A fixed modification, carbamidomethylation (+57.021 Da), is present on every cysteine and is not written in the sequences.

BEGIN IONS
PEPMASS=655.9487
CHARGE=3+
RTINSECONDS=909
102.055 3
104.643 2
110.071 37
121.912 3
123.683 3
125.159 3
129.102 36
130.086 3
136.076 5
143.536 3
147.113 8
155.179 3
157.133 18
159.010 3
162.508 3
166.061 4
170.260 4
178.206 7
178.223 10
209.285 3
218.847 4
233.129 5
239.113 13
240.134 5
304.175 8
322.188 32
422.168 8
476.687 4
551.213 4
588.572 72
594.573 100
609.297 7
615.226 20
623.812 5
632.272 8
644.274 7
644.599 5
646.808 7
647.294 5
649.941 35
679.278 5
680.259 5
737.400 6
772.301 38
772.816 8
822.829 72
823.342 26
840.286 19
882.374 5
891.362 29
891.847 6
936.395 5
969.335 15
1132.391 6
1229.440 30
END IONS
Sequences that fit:
1. ALHTADKPYECEECDK: high
2. ALHTGEKPYECEECDK: very low
The evidence is split between these peptides.
Theoretical neutral mass: 1964.8244 Da
Precursor error: -0.1 ppm
Bonds covered: 13 of 15
What each peak is under the best match: 147.113 [y1] | 422.168 [y3] | 551.213 [y4] | 680.259 [y5] | 840.286 [y6] | 969.335 [y7] | 1132.391 [y8] | 1229.440 [y9] | 615.226 [y9++] | 679.278 [y10++] | 772.301 [y12++] | 822.829 [y13++] | 891.362 [y14++] | 594.573 [y14+++] | 632.272 [y15+++] | 322.188 [b3] | 609.297 [b6] | 737.400 [b7] | 129.102 [y1-H2O] | 130.086 [y1-NH3] | 882.374 [y14-H2O++] | 304.175 [b3-H2O] | 157.133 [a2] | 649.941 [p-H2O+++] | 239.113 [int. HT] | 102.055 [imm E] | 110.071 [imm H] | 136.076 [imm Y] | 823.342 [y13++ isotope]

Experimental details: The sample: run type: standard; material: synthetic tryptic peptide pool. Peptides were fragmented with HCD and the spectra were recorded on Orbitrap Fusion ETD. No biological sample was used; the peptides were synthesised.